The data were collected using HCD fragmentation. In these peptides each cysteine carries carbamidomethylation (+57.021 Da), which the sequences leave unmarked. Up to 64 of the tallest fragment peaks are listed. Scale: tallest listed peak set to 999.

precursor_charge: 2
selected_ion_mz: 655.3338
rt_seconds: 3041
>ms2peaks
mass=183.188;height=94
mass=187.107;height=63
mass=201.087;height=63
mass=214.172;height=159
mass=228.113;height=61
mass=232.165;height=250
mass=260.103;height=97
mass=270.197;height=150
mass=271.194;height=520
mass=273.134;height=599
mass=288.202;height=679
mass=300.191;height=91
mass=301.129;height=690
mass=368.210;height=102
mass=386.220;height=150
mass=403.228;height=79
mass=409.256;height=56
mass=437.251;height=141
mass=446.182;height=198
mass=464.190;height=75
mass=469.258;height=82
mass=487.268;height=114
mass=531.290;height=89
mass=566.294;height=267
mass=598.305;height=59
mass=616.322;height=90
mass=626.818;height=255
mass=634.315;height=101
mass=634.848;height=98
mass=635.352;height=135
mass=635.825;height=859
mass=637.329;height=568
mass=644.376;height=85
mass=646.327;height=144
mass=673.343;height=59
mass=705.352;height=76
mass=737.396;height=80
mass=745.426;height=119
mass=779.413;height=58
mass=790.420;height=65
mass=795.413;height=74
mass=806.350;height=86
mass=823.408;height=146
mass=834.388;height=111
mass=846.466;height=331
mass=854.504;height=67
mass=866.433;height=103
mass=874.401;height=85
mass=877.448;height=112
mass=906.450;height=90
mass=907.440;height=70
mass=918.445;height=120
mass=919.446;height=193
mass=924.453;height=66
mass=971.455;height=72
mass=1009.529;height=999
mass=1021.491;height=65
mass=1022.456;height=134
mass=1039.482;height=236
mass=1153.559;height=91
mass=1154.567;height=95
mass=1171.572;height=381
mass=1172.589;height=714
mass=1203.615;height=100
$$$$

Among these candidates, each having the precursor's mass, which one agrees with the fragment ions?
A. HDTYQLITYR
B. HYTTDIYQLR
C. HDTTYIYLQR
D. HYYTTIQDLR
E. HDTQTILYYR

D; HYYTTIQDLR.

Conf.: very high
Peak labels: 273.134 -> a2, 288.202 -> y2, 301.129 -> b2, 403.228 -> y3, 446.182 -> b3-H2O, 464.190 -> b3, 531.290 -> y4, 644.376 -> y5, 646.327 -> p-H2O^2, 745.426 -> y6, 846.466 -> y7, 907.440 -> b7, 1009.529 -> y8, 1022.456 -> b8, 1154.567 -> y9-H2O, 1172.589 -> y9